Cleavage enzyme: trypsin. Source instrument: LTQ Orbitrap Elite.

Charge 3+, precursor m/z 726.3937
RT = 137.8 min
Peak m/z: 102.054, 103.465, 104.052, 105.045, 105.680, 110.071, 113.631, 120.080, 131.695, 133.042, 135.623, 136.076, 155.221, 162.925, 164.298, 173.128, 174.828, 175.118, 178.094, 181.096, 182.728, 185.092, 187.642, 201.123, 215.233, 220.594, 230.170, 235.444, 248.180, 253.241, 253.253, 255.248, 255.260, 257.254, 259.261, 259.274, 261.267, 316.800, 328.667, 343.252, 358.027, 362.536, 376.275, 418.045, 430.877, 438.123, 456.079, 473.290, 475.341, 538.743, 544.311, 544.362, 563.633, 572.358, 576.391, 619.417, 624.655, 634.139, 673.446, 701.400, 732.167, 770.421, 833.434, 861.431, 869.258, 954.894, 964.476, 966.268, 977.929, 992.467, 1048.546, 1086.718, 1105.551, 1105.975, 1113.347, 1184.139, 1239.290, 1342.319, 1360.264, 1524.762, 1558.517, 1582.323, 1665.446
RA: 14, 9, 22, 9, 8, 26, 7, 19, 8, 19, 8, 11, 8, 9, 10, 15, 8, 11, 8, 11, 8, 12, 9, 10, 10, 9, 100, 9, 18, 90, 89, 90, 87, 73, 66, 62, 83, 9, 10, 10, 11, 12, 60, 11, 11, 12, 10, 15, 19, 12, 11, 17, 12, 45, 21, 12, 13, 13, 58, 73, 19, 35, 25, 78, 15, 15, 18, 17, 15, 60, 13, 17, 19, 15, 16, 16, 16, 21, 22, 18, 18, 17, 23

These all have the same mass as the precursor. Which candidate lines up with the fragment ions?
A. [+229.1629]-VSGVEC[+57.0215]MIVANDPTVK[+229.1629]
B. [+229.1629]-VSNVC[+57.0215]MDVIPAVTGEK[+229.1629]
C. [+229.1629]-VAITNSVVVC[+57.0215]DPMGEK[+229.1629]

[+229.1629]-VSGVEC[+57.0215]MIVANDPTVK[+229.1629], listed as A.

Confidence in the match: firm, 99%
Fragment annotation:
376.275  y1
475.341  y2
576.391  y3
673.446  y4
473.290  b3
572.358  b4
701.400  b5
861.431  b6
992.467  b7
1105.551  b8
544.362  a4
833.434  a6
964.476  a7
102.054  immonium E
104.052  immonium M
133.042  immonium C(cam)
230.170  intact tag